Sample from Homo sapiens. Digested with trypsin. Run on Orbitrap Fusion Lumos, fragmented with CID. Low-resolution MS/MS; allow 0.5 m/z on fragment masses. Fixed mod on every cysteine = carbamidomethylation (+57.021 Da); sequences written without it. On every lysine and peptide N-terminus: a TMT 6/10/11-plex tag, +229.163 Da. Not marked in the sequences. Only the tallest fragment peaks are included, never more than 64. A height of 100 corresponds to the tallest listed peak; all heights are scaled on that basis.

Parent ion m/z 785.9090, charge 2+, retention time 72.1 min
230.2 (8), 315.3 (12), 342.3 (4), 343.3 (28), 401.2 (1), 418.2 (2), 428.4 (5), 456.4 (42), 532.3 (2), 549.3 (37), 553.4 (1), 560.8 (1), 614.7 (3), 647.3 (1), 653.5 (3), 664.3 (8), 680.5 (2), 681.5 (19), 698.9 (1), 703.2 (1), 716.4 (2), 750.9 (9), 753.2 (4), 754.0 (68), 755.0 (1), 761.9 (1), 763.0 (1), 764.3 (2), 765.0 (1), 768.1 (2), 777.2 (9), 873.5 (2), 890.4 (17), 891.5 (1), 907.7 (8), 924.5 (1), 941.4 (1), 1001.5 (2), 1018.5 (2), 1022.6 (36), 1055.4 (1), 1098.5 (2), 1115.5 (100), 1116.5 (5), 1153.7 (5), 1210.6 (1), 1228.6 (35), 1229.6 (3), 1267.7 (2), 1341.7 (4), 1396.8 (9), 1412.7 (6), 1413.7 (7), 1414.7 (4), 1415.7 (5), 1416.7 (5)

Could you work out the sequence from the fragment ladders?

Precursor m/z = 785.9090, charge = 2+, neutral mass = 1569.803 Da.

y-ion ladder, read starting at the C-terminus, from H2O plus a proton (19.018):
y ion 418.2: +399.2 = a gap, left open
y ion 549.3: +131.1 = M
y ion 664.3: +115.0 = D
y ion 890.4: +226.1 = a gap, perhaps E + P, or L/I + L/I
y ion 1018.5: +128.1 = Q
y ion 1115.5: +97.0 = P
y ion 1228.6: +113.1 = L/I
From the final y ion to the whole peptide (MH+): 342.2 = L/I with the terminal +229.16

With a proton (1.007) as the starting point, the b ladder from the N-terminus reads:
b1 343.3: +342.3 = L/I with the terminal +229.16
b2 456.4: +113.1 = L/I
b3 553.4: +97.0 = P
b4 681.5: +128.1 = Q
b6 907.7: +226.2 = a gap, perhaps E + P, or L/I + L/I
b7 1022.6: +114.9 = D
b8 1153.7: +131.1 = M
b9 1267.7: +114.0 = N
b10 1396.8: +129.1 = E
From the final b ion to the whole peptide (MH+ minus water): 156.0 = R

Combined: LLPQ<226.2>DMNER. These steps give only the mass of each gap. L is written for L/I.

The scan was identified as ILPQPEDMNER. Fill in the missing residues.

226.2 = PE (calculated 226.095)
The whole peptide comes to 1569.802 Da, against 1569.803 measured.

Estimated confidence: almost certain
Marked peaks:
* 418.2 = y3 +NER
* 549.3 = y4 +M
* 664.3 = y5 +D
* 890.4 = y7 +PE
* 1018.5 = y8 +Q
* 1115.5 = y9 +P
* 1228.6 = y10 +L
* 614.7 = y10++
* 343.3 = b1 +I
* 456.4 = b2 +L
* 553.4 = b3 +P
* 681.5 = b4 +Q
* 907.7 = b6 +PE
* 1022.6 = b7 +D
* 1153.7 = b8 +M
* 1267.7 = b9 +N
* 1396.8 = b10 +E
* 1210.6 = y10-H2O
* 315.3 = a1
* 428.4 = a2
* 653.5 = a4
* 777.2 = parent-H2O++
* 891.5 = y7 isotope
* 1116.5 = y9 isotope
* 1229.6 = y10 isotope